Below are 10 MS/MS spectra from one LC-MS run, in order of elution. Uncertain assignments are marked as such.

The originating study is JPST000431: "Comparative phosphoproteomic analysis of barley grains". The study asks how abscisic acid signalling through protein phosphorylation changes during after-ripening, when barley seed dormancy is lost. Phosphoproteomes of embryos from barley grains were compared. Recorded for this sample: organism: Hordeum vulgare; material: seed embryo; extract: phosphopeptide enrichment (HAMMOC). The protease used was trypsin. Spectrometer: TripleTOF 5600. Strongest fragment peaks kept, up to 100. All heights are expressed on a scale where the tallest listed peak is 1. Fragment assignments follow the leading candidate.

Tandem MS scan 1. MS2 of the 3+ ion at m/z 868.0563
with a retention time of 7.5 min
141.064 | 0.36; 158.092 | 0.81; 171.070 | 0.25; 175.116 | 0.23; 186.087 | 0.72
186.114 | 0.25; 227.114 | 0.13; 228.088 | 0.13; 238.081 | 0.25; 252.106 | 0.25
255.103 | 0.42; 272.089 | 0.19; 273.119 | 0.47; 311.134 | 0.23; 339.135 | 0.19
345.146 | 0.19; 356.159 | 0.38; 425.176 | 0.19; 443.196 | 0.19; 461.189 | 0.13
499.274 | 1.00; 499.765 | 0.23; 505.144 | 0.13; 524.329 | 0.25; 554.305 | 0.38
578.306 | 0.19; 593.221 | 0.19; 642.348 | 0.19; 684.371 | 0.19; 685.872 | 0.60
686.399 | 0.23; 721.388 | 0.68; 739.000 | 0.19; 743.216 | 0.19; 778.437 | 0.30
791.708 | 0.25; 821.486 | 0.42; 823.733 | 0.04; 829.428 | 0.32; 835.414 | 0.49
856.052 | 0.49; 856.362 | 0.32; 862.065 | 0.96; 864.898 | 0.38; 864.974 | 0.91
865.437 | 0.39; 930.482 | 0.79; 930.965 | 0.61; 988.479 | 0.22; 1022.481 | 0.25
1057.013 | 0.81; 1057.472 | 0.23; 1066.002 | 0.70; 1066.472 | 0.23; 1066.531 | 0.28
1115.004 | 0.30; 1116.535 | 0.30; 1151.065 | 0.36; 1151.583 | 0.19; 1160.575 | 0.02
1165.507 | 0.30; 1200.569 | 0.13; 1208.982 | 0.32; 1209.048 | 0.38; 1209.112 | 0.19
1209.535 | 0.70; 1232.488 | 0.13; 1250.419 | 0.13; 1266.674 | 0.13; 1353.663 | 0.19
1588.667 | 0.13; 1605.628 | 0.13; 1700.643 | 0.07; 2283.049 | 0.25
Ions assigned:
158.092 a2
175.116 y1
186.087 b2
273.119 b3
356.159 b4-H2O
443.196 b5-H2O
499.274 y9^2+
524.329 y4-NH3
578.306 y11^2+
642.348 y12^2+
685.872 y13^2+
721.388 y14^2+
743.216 b7
835.414 prec-H3PO4^3+
862.065 prec-H2O^3+
930.482 y18^2+
1022.481 y20-H3PO4^2+
1066.002 y21-H3PO4^2+
1115.004 y21^2+
1116.535 y22-H3PO4^2+
1165.507 y22^2+
1209.048 y23^2+
1266.674 y12-NH3
1353.663 y13-NH3
1605.628 b16
Peptide matches:
* NASTSS(ph)DMSSLASQGTPSNSAPLRR, 0.70
* NASTSSDMS(ph)SLASQGTPSNSAPLRR, 0.05
* NASTS(ph)SDMSSLASQGTPSNSAPLRR, 0.05
* NASTSSDMSS(ph)LASQGTPSNSAPLRR, 0.05

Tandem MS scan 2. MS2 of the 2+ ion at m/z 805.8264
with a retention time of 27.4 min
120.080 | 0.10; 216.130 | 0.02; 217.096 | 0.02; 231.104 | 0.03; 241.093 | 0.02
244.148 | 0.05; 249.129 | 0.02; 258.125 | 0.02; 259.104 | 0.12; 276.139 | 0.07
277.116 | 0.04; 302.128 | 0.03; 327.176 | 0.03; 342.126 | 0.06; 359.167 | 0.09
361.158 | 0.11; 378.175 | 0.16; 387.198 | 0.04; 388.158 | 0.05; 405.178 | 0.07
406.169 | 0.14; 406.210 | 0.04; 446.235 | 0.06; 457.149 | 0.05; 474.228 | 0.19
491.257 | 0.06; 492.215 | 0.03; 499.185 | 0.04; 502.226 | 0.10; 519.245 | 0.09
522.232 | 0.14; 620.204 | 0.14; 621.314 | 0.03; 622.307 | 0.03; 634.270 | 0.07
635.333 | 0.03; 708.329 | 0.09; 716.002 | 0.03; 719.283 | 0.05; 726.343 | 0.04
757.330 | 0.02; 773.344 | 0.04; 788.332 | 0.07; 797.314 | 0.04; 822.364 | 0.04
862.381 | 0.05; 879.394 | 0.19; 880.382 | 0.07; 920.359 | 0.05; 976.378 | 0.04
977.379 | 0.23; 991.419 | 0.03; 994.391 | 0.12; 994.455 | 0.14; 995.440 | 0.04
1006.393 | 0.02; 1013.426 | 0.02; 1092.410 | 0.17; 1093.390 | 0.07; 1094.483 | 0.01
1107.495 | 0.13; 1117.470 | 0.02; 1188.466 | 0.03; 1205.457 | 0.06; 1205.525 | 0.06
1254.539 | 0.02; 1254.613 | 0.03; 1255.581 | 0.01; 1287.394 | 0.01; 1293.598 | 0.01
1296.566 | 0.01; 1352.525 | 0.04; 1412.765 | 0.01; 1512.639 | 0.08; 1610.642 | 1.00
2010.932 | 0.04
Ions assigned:
120.080 imm(F)
241.093 b3-H2O
259.104 b3
359.167 y3-H3PO4
388.158 b4-H2O
406.169 b4
457.149 y3
502.226 b5-NH3
522.232 y4-H3PO4
620.204 y4
621.314 y5-H3PO4
708.329 y6-H3PO4
719.283 y5
788.332 b8-NH3
797.314 prec-NH3^2+
879.394 y8-H3PO4
920.359 y7
977.379 y8
1092.410 y9
1188.466 y10-NH3
Peptide matches:
* SGNFLDGNSVYDS(ph)R, 0.99
Mods: phosphorylation on S13; Calculated mass: 1609.6410 Da; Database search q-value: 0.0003

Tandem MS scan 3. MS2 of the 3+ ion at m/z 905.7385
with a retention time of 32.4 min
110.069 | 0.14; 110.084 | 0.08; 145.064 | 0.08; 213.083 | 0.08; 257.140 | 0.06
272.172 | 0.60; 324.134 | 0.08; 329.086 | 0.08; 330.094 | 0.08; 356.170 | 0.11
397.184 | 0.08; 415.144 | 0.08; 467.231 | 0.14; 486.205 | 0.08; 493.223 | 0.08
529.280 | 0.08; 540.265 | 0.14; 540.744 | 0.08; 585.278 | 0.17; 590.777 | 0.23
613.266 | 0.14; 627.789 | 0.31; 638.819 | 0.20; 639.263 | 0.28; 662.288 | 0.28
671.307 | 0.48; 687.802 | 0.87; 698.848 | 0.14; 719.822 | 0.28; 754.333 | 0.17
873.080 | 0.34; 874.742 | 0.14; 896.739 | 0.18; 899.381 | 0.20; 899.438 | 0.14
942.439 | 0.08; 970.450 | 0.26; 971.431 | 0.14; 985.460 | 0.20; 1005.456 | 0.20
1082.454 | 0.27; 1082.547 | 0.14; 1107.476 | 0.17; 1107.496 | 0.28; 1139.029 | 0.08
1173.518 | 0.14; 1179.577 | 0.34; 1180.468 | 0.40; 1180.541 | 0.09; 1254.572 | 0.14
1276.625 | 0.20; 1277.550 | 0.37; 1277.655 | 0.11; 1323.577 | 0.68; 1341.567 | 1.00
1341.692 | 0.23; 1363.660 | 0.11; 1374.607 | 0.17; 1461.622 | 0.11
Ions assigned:
110.069 imm(H)
272.172 y2
356.170 internal AHF
585.278 a5
613.266 b5
627.789 b11^2+
638.819 y12-H3PO4^2+
662.288 b12-H2O^2+
671.307 b12^2+
687.802 y12^2+
719.822 b13^2+
873.080 prec-H3PO4^3+
942.439 a9
970.450 b9
985.460 y9-H3PO4
1082.547 y10-H3PO4
1107.496 b10
1139.029 b21^2+
1173.518 b22-H3PO4^2+
1179.577 y11-H3PO4
1254.572 b11
1276.625 y12-H3PO4
1277.550 y11
1323.577 b12-H2O
1363.660 y13-H3PO4
1374.607 y12
1461.622 y13
Peptide matches:
* FNDHVSAQAHFSPPPPPSEFSS(ph)PR, 0.80
* FNDHVSAQAHFSPPPPPS(ph)EFSSPR, 0.05

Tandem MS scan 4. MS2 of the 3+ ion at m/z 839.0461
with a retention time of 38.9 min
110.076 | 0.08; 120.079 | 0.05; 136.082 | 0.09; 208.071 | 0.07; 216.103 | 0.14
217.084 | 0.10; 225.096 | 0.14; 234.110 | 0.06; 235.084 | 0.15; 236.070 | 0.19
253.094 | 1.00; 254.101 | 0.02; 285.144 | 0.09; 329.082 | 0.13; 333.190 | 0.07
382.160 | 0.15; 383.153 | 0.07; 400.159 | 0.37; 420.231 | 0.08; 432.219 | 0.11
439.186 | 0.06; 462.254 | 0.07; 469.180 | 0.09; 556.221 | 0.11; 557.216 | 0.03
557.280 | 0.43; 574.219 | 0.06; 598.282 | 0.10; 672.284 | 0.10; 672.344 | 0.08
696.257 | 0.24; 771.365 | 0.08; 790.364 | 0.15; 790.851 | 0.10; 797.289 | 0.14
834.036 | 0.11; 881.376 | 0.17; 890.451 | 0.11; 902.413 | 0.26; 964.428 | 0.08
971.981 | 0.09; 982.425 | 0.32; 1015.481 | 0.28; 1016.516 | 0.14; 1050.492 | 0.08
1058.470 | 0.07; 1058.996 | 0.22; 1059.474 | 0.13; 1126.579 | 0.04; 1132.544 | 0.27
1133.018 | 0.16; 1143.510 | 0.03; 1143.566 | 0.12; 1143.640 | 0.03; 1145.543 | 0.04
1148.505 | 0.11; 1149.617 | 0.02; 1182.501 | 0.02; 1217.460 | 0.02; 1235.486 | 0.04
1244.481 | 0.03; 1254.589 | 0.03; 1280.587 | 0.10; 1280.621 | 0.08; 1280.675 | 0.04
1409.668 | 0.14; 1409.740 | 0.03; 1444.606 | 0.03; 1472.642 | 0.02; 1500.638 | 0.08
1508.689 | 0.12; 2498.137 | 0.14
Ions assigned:
120.079 imm(F)
225.096 a2
235.084 b2-H2O
253.094 b2
333.190 y3
400.159 b3
469.180 b4-H2O
556.221 b5-H2O
557.280 y5
574.219 b5
771.365 y7
902.413 y8
1015.481 y9
1143.566 y10
1280.621 y11
1409.668 y12
1500.638 b13
Peptide matches:
* DHFSSYGNVVEHQIMVDHSTGR, 0.90
Mods: none; Calculated mass: 2514.1346 Da; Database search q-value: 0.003

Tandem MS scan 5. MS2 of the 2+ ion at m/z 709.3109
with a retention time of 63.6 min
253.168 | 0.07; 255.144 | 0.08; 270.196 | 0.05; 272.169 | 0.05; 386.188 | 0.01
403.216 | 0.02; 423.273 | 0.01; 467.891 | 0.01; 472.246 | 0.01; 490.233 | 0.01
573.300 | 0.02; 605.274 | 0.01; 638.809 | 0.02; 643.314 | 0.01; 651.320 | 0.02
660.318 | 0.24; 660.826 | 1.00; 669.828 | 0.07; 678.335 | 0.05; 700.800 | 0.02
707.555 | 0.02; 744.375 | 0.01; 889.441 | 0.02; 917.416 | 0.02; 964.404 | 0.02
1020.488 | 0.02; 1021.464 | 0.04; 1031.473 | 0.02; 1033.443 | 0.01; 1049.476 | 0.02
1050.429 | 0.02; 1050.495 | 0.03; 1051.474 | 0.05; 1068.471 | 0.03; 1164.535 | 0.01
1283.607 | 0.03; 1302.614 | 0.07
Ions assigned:
253.168 b2-NH3
255.144 y2-NH3
270.196 b2
272.169 y2
386.188 y3-NH3
403.216 y3
472.246 y4-H2O
573.300 b5
660.318 prec-H3PO4^2+
678.335 y6
700.800 prec-NH3^2+
917.416 b9-H3PO4
Peptide matches:
* LRSSES(ph)TSSMPR, 0.30
* LRSSESTS(ph)SMPR, 0.20
* LRSSESTSS(ph)MPR, 0.15
* LRSSEST(ph)SSMPR, 0.15

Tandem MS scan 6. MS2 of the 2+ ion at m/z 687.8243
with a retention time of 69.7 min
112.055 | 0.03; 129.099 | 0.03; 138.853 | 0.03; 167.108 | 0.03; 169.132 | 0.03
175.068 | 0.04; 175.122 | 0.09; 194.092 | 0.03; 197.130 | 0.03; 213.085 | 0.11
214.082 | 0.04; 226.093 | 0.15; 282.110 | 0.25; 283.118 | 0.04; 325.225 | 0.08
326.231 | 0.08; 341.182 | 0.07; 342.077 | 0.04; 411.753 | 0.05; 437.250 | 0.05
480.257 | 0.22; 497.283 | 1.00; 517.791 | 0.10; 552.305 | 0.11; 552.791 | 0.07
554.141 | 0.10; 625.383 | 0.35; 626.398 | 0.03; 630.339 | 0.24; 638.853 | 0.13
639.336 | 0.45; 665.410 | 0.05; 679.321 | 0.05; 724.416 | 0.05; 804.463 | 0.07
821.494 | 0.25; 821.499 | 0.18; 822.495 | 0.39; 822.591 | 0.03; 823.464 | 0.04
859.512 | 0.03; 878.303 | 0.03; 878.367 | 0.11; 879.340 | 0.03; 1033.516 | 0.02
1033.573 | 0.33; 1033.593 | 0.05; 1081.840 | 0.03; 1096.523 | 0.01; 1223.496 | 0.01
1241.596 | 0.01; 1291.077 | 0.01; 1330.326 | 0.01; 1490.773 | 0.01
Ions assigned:
169.132 internal PV-CO
175.068 b2
175.122 y1
197.130 internal PV
213.085 internal PD
325.225 internal PVK
480.257 y4-NH3
497.283 y4
554.141 b5
625.383 y5
679.321 prec-NH3^2+
804.463 y7-NH3
821.499 y7
878.367 b8
1033.573 y9
Peptide matches:
* SSS(ph)PDPVKPPQR, 0.60
* S(ph)SSPDPVKPPQR, 0.35
* SS(ph)SPDPVKPPQR, 0.05

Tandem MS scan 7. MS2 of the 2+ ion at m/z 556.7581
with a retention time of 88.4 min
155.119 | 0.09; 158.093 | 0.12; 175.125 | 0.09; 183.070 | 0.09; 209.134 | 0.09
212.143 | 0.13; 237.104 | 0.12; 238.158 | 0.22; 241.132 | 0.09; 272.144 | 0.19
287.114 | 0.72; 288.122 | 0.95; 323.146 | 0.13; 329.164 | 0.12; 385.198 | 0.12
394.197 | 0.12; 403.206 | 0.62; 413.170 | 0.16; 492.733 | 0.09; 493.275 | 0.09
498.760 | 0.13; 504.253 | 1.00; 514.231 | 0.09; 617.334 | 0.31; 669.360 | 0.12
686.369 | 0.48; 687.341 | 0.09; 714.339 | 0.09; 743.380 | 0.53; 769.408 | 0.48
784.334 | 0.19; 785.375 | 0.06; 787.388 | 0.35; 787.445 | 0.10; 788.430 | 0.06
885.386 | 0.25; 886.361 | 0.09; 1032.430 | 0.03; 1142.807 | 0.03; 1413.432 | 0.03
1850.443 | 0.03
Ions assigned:
158.093 y1-NH3
385.198 y4-H2O
403.206 y4
492.733 y9^2+
504.253 y5
617.334 y6
669.360 b8-H3PO4
686.369 y7-H3PO4
784.334 y7
885.386 y8
Peptide matches:
* GAVTS(ph)LTGGNR, 0.98
Mods: phosphorylation on S5; Calculated mass: 1111.5023 Da; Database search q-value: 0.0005

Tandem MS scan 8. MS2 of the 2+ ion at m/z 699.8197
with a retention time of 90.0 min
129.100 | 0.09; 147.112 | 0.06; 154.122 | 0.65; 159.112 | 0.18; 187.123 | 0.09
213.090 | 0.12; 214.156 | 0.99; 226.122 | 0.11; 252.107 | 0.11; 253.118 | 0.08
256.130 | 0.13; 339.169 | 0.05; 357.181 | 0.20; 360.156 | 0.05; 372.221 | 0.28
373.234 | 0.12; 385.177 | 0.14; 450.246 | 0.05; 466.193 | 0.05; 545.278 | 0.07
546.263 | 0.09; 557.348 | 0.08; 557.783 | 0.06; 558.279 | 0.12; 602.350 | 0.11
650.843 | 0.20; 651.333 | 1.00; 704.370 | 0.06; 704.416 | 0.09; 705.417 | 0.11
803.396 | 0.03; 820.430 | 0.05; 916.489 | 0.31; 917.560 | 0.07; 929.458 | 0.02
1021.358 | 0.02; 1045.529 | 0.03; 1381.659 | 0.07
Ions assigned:
129.100 y1-H2O
147.112 y1
159.112 a2
256.130 b3-H3PO4
360.156 internal PDF
372.221 y3
385.177 b4-H3PO4
557.348 y5
557.783 y10-H3PO4^2+
650.843 prec-H3PO4^2+
704.416 y6
916.489 y8
1045.529 y9
Peptide matches:
* SVS(ph)EPDFGKPQK, 0.75
* S(ph)VSEPDFGKPQK, 0.25

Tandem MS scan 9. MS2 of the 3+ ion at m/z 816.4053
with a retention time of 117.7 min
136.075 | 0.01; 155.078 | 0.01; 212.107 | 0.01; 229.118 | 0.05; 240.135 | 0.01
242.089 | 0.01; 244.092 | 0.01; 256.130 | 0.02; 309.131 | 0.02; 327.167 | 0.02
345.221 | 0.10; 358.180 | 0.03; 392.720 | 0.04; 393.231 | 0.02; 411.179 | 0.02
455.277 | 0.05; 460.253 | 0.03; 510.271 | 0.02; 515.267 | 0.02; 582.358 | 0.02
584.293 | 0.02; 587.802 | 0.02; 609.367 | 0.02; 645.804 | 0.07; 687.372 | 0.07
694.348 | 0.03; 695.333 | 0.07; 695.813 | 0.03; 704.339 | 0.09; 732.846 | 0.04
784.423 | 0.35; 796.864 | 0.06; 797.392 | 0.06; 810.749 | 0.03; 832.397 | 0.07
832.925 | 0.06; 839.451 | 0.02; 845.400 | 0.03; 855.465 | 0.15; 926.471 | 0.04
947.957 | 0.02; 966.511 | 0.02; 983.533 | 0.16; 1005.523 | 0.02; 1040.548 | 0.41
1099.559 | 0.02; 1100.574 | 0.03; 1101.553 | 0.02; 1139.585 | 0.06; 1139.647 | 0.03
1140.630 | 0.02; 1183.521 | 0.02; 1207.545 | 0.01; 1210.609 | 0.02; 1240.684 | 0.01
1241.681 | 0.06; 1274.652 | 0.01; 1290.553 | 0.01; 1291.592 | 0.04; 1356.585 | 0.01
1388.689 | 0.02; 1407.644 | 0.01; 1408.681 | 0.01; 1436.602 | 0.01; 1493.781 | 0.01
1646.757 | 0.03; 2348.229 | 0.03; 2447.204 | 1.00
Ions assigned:
229.118 internal LD
240.135 internal AAP
256.130 internal SPA
327.167 internal PASA
345.221 y3
392.720 y8^2+
455.277 b4-H3PO4
460.253 y4
645.804 b13-H2O^2+
687.372 y7
695.333 b14-H2O^2+
695.813 b14-NH3^2+
704.339 b14^2+
732.846 b15^2+
784.423 y8
796.864 b17^2+
832.397 b18^2+
855.465 y9
966.511 y11-NH3
983.533 y11
1040.548 y12
1207.545 b12
1210.609 b13-H3PO4
1240.684 y14
1291.592 b13-NH3
1407.644 b14
1646.757 b18-NH3
2447.204 prec
Peptide matches:
* RKTS(ph)PGSSPASATVGGAAPGGLDAVR, 0.40
* RKTSPGSS(ph)PASATVGGAAPGGLDAVR, 0.25
* RKTSPGS(ph)SPASATVGGAAPGGLDAVR, 0.10
* RKT(ph)SPGSSPASATVGGAAPGGLDAVR, 0.05

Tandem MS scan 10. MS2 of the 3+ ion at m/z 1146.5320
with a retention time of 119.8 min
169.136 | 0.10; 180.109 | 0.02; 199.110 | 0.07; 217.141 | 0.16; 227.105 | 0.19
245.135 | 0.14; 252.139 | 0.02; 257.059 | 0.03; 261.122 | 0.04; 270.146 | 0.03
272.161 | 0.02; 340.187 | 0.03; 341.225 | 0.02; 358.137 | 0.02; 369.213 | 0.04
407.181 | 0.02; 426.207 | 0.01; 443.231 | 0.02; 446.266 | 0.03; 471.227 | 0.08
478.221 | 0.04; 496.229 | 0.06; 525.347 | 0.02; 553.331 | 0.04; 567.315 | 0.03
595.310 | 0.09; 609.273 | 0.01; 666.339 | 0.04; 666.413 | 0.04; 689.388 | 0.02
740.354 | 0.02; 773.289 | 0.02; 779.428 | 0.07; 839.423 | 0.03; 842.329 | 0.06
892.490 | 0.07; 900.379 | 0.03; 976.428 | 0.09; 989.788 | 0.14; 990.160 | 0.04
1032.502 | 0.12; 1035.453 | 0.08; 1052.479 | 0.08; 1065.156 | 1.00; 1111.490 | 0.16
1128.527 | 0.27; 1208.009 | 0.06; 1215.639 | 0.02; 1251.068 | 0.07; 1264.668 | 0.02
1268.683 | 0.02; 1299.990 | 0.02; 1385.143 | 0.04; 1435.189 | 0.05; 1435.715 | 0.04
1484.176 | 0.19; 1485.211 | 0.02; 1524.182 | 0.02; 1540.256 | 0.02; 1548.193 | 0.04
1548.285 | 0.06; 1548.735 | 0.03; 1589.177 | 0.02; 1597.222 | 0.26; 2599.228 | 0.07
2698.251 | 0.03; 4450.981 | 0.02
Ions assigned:
217.141 a2
245.135 b2
270.146 internal PTA
272.161 internal TAV
369.213 internal PTAV
443.231 a4
446.266 y4
471.227 b4
553.331 internal PTAVAL
595.310 internal PEPTAV
740.354 b7
839.423 b8
1065.156 y28^3+
1208.009 y20^2+
1385.143 y24^2+
1435.189 y26-H3PO4^2+
1484.176 y26^2+
1548.735 y27^2+
1597.222 y28^2+
2698.251 y23
Peptide matches:
* LMPEPTAVALLYAQQQQQLMHDNM(ox)GS(ph)GIEK, 0.50
* LMPEPTAVALLY(ph)AQQQQQLM(ox)HDNMGSGIEK, 0.20
* LMPEPTAVALLY(ph)AQQQQQLMHDNM(ox)GSGIEK, 0.15